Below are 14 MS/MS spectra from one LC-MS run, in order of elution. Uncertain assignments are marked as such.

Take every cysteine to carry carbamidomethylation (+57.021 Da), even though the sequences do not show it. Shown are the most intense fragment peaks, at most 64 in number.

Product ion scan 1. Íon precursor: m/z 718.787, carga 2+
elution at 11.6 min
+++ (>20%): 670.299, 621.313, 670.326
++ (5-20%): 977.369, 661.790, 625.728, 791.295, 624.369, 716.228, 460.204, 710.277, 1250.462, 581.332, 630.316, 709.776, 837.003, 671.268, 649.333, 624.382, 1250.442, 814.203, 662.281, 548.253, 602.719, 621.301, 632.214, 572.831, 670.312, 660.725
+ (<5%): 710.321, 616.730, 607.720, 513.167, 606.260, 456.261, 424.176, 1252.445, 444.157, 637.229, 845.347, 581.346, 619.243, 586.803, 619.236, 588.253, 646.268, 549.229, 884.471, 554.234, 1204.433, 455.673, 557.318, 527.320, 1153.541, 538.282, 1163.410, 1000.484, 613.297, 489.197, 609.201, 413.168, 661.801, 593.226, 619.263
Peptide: SVSGEGEGDATY(+79.97)GK
How sure: about even, 55%
Marked peaks: 619.243: y(5), 791.295: y(7), 977.369: y(9), 1163.410: y(11), 1250.462: y(12), 625.728: y(12)++, 460.204: b(5), 646.268: b(7), 616.730: y(12)-H2O++, 709.776: prec-H2O++, 710.277: prec-NH3++

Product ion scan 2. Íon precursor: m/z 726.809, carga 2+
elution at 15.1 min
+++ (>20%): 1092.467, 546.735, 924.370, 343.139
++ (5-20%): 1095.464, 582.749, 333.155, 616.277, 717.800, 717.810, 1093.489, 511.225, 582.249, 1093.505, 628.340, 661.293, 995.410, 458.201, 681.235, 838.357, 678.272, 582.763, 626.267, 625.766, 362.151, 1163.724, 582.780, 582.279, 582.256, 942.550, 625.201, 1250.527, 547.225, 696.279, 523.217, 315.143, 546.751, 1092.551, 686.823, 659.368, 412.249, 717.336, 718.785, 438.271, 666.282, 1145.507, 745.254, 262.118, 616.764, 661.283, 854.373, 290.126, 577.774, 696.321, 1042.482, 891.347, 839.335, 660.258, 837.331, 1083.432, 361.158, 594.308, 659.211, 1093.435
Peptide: MASAPASY(+79.97)GSTTTK
How sure: almost certain, 99%
Marked peaks: 594.308: y(6), 837.331: y(7), 924.370: y(8), 995.410: y(9), 1092.467: y(10), 546.735: y(10)++, 582.256: y(11)++, 1250.527: y(12), 625.766: y(12)++, 661.283: y(13)++, 361.158: b(4), 458.201: b(5), 616.277: b(7), 1145.507: y(11)-H2O, 616.764: y(12)-H2O++, 343.139: b(4)-H2O, 511.225: b(6)-H2O, 262.118: a(3), 717.800: prec-H2O++, 626.267: y(12)++ isotope

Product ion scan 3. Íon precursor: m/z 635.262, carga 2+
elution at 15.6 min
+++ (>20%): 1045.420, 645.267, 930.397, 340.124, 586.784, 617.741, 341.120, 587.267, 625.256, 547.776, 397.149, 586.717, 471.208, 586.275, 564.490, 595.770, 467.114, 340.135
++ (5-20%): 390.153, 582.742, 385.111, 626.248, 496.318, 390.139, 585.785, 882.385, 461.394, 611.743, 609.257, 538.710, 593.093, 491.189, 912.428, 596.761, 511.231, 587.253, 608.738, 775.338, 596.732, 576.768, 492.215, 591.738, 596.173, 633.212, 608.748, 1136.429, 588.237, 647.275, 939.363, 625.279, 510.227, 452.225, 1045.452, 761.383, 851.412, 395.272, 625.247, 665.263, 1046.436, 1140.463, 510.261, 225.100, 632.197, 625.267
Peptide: SHDGLDGPTY(+79.97)K
How sure: almost certain, 99%
Marked peaks: 390.139: y(2), 491.189: y(3), 588.237: y(4), 645.267: y(5), 930.397: y(8), 1045.420: y(9), 591.738: y(10)++, 225.100: b(2), 340.124: b(3), 397.149: b(4), 510.227: b(5), 625.256: b(6), 582.742: y(10)-H2O++, 492.215: b(5)-H2O, 586.275: prec-H3PO4++, 626.248: prec-H2O++

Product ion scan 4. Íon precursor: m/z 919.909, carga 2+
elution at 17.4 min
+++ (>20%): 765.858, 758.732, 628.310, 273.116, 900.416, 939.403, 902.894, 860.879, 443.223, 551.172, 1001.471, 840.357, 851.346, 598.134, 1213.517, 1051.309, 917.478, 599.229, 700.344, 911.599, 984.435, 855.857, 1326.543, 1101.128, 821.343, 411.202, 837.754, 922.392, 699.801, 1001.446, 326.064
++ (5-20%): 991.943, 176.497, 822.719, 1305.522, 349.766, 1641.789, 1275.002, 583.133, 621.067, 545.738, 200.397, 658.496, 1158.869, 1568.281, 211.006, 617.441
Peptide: unidentified

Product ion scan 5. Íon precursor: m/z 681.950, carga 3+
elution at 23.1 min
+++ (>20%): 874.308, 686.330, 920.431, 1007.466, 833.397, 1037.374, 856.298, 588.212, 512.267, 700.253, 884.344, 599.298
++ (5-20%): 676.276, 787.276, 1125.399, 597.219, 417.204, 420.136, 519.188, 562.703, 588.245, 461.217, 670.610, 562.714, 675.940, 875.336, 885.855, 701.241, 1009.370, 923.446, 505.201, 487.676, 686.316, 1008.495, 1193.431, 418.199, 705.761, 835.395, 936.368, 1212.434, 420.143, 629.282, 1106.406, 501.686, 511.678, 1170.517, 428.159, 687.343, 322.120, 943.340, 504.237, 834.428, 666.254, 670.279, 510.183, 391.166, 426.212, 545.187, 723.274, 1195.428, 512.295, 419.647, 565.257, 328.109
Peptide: GRENY(+79.97)SSYSSFSSPHMK
How sure: almost certain, 99%
Marked peaks: 512.267: y(4), 599.298: y(5), 686.330: y(6), 833.397: y(7), 417.204: y(7)++, 920.431: y(8), 1007.466: y(9), 504.237: y(9)++, 1170.517: y(10), 629.282: y(11)++, 700.253: b(5), 787.276: b(6), 874.308: b(7), 1037.374: b(8), 519.188: b(8)++, 562.703: b(9)++, 723.274: b(12)++, 856.298: b(7)-H2O, 510.183: b(8)-H2O++, 1106.406: b(9)-H2O, 1193.431: b(10)-H2O, 597.219: b(10)-H2O++, 875.336: b(15)-NH3++, 675.940: prec-H2O+++, 676.276: prec-NH3+++

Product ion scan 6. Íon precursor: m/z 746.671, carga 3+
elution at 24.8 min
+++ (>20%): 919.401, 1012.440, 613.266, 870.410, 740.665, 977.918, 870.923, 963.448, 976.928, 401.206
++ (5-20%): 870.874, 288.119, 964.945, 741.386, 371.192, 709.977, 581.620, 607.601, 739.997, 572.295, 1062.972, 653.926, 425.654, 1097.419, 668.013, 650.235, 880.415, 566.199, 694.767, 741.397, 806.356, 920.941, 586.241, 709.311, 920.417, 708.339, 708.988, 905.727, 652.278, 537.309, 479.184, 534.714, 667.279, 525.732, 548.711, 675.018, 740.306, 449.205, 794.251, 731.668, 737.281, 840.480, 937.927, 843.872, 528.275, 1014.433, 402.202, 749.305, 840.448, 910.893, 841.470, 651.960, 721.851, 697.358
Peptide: LTADPGGSSETS(+79.97)SQVLENHTK
How sure: less likely, 25%
Close rivals: LTADPGGSS(+79.97)ETSSQVLENHTK - less likely, 25%; LTADPGGS(+79.97)SETSSQVLENHTK - less likely, 15%; LTADPGGSSET(+79.97)SSQVLENHTK - less likely, 10%
The peaks do not settle the modification site.
Marked peaks under the best match: 741.386: y(6), 371.192: y(6)++, 840.448: y(7), 528.275: y(9)++, 870.874: y(16)++, 919.401: y(17)++, 976.928: y(18)++, 1012.440: y(19)++, 1062.972: y(20)++, 401.206: b(4), 870.410: y(17)-H3PO4++, 910.893: y(17)-NH3++, 963.448: y(19)-H3PO4++, 740.665: prec-H2O+++, 288.119: internal TAD

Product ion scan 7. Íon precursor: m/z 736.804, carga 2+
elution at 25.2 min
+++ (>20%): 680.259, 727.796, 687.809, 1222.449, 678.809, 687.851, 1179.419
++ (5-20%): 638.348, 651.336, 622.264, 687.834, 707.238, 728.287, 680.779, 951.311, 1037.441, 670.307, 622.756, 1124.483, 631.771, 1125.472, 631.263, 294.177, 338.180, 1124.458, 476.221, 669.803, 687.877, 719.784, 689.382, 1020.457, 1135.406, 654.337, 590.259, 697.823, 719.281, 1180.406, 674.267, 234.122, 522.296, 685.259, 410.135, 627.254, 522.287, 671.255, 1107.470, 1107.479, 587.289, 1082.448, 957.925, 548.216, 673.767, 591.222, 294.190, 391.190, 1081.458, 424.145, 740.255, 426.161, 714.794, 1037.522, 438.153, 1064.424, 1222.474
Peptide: IHSS(+79.97)SDDEIDFK
How sure: about even, 50%
Close rivals: IHSSS(+79.97)DDEIDFK - about even, 45%
The peaks do not settle the modification site.
Marked peaks under the best match: 294.177: y(2), 522.296: y(4), 651.336: y(5), 1135.406: y(9), 1222.449: y(10), 680.259: y(11)++, 338.180: b(3), 707.238: b(6), 951.311: b(8), 1179.419: b(10), 1037.441: y(9)-H3PO4, 1124.483: y(10)-H3PO4, 631.263: y(11)-H3PO4++, 671.255: y(11)-H2O++, 1081.458: b(10)-H3PO4, 687.809: prec-H3PO4++, 727.796: prec-H2O++, 728.287: prec-NH3++

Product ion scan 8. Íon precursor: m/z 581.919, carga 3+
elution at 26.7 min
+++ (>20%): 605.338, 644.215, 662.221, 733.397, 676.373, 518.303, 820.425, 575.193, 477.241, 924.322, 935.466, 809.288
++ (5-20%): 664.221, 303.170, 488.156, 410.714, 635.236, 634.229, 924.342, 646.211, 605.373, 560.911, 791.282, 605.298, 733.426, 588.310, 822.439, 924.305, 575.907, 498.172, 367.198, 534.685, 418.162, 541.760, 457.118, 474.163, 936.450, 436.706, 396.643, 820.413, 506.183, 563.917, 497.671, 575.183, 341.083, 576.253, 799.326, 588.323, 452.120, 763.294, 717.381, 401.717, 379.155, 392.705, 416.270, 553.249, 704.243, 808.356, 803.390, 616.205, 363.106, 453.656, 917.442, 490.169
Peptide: PY(+79.97)FSSFDSGASTNRK
How sure: almost certain, 99%
Marked peaks: 518.303: y(4), 605.338: y(5), 303.170: y(5)++, 676.373: y(6), 733.397: y(7), 367.198: y(7)++, 820.425: y(8), 410.714: y(8)++, 935.466: y(9), 541.760: y(10)++, 488.156: b(3), 575.193: b(4), 662.221: b(5), 809.288: b(6), 924.322: b(7), 799.326: b(14)++, 588.310: y(5)-NH3, 803.390: y(8)-NH3, 401.717: y(8)-H2O++, 917.442: y(9)-H2O, 644.215: b(5)-H2O, 791.282: b(6)-H2O, 634.229: a(5), 575.907: prec-H2O+++

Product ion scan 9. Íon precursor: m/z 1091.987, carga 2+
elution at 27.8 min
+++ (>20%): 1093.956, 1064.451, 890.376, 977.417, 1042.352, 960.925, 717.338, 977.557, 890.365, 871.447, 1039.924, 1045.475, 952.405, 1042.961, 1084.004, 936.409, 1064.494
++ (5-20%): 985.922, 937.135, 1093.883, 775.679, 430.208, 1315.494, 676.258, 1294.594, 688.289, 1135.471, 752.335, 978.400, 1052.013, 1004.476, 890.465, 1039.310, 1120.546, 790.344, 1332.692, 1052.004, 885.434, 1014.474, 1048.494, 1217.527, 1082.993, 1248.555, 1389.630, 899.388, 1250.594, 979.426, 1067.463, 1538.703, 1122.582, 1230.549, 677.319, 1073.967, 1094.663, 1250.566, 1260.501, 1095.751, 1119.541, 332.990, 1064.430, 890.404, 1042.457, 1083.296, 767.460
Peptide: YVTQGQEEIASSGTSY(+79.97)LNR
How sure: highly likely, 85%
Marked peaks: 890.376: y(7), 977.417: y(8), 1064.451: y(9), 1135.471: y(10), 1248.555: y(11), 960.925: y(17)++, 677.319: b(6), 1048.494: b(9), 1119.541: b(10), 1538.703: b(15), 1230.549: y(11)-H2O, 952.405: y(17)-NH3++, 1082.993: prec-H2O++

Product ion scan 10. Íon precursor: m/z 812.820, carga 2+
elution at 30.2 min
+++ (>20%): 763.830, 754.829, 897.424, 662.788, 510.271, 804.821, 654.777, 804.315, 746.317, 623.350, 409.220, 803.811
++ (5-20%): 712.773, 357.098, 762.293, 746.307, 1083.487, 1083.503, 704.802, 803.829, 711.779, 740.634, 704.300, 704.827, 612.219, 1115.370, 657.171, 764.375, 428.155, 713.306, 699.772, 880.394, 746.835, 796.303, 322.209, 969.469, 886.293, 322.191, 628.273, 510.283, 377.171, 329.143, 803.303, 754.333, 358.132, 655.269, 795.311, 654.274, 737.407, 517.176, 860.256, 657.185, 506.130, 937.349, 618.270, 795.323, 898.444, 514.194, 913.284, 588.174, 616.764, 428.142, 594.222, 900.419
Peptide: TTS(+79.97)GDDACNLTSFR
How sure: highly likely, 90%
Close rivals: TT(+79.97)SGDDACNLTSFR - less likely, 5%
The peaks do not settle the modification site.
Marked peaks under the best match: 322.191: y(2), 409.220: y(3), 510.271: y(4), 623.350: y(5), 897.424: y(7), 1083.487: y(9), 628.273: y(11)++, 711.779: y(12)++, 762.293: y(13)++, 657.171: b(6), 1115.370: b(10), 880.394: y(7)-NH3, 662.788: y(12)-H3PO4++, 713.306: y(13)-H3PO4++, 329.143: b(4)-H3PO4, 763.830: prec-H3PO4++, 803.811: prec-H2O++, 804.315: prec-NH3++, 804.821: prec-NH3++ isotope

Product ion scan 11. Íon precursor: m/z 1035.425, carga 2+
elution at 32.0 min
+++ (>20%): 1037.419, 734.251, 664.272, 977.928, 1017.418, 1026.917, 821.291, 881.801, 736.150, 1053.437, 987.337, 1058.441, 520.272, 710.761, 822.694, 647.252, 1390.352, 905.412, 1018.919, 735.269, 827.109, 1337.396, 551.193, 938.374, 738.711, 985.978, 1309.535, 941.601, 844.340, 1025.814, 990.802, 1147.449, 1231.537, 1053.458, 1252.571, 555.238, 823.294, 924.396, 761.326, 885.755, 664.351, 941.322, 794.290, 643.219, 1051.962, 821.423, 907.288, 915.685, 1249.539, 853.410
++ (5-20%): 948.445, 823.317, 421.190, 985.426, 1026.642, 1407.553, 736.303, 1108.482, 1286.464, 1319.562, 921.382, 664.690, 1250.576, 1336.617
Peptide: FICDQPYEPVSPY(+79.97)SCK
How sure: more likely than not, 80%
Close rivals: FICDQPYEPVSPYS(+79.97)CK - less likely, 5%
The peaks do not settle the modification site.
Marked peaks under the best match: 734.251: y(5), 821.291: y(6), 1017.418: y(8), 1309.535: y(10), 421.190: b(3), 664.272: b(5), 761.326: b(6), 924.396: b(7), 1053.437: b(8), 1249.539: b(10), 647.252: b(5)-NH3, 1231.537: b(10)-H2O, 1319.562: b(11)-NH3, 1026.917: prec-NH3++

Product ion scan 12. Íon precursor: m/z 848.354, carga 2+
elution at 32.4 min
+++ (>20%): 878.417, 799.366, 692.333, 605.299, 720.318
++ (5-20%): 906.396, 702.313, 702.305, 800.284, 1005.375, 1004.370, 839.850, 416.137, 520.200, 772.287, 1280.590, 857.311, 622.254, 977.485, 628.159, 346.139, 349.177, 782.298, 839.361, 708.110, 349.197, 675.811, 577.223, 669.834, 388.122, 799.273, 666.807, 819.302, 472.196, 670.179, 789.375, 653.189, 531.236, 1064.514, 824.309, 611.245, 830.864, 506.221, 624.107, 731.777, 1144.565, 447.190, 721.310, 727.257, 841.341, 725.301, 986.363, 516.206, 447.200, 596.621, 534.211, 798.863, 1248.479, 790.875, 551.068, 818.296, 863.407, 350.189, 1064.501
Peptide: TFS(+79.97)ESSVWSQQSSR
How sure: about even, 55%
Close rivals: T(+79.97)FSESSVWSQQSSR - less likely, 30%; TFSES(+79.97)SVWSQQSSR - less likely, 15%
The peaks do not settle the modification site.
Marked peaks under the best match: 349.177: y(3), 605.299: y(5), 692.333: y(6), 878.417: y(7), 977.485: y(8), 1064.514: y(9), 1280.590: y(11), 818.296: b(7), 1004.370: b(8), 447.190: b(4)-H3PO4, 534.211: b(5)-H3PO4, 720.318: b(7)-H3PO4, 800.284: b(7)-H2O, 906.396: b(8)-H3PO4, 986.363: b(8)-H2O, 388.122: a(3), 799.366: prec-H3PO4++, 839.361: prec-H2O++, 839.850: prec-NH3++, 1005.375: b(8) isotope

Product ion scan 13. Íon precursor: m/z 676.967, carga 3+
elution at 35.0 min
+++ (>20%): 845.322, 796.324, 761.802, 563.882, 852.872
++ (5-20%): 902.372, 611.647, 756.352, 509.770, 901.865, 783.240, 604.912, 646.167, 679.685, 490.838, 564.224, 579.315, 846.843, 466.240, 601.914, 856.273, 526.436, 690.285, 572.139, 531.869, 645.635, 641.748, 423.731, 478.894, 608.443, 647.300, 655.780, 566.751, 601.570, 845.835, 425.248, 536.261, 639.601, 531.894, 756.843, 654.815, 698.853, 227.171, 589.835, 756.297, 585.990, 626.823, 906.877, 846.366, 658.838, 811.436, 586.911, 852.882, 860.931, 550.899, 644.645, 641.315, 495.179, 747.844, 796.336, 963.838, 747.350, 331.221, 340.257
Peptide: ILIPS(+79.97)DIESS(+79.97)KS(+79.97)STRR
How sure: less likely, 10%
Close rivals: ILIPS(+79.97)DIESSKS(+79.97)S(+79.97)TRR - less likely, 10%; ILIPS(+79.97)DIES(+79.97)S(+79.97)KSSTRR - less likely, 10%; ILIPS(+79.97)DIES(+79.97)SKS(+79.97)STRR - less likely, 5%
The peaks do not settle the modification site.
Marked peaks under the best match: 331.221: y(2), 655.780: y(10)++, 845.322: y(13)++, 563.882: y(13)+++, 901.865: y(14)++, 340.257: b(3), 796.324: y(13)-H3PO4++, 852.872: y(14)-H3PO4++, 902.372: y(14)++ isotope

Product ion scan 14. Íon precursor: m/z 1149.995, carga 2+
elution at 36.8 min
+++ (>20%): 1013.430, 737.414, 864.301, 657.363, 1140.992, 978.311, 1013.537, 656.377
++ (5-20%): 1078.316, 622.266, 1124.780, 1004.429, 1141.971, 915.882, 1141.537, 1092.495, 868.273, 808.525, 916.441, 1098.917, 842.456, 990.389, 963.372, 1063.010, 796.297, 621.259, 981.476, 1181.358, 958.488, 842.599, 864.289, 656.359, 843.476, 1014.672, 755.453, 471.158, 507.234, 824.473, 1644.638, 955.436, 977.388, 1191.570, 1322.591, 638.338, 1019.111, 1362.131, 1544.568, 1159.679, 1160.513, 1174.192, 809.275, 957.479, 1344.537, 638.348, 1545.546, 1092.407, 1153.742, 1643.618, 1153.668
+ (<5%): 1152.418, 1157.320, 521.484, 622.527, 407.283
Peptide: SSVPVSVVSDSYDIY(+79.97)NACEK
How sure: highly likely, 90%
Marked peaks: 621.259: y(5), 864.301: y(6), 977.388: y(7), 1092.407: y(8), 1544.568: y(12), 1643.618: y(13), 1013.430: y(17)++, 656.359: b(7), 842.456: b(9), 957.479: b(10), 1322.591: b(13), 1004.429: y(17)-H2O++, 638.348: b(7)-H2O, 737.414: b(8)-H2O, 1140.992: prec-H2O++

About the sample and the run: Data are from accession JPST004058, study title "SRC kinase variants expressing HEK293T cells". Sample species: Homo sapiens. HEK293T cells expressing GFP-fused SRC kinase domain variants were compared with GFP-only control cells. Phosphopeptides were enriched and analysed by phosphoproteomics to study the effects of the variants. Experimental condition: strain: HEK293T; material: cell lysate; extract: TiO2 phosphopeptide enrichment. The digestion used trypsin.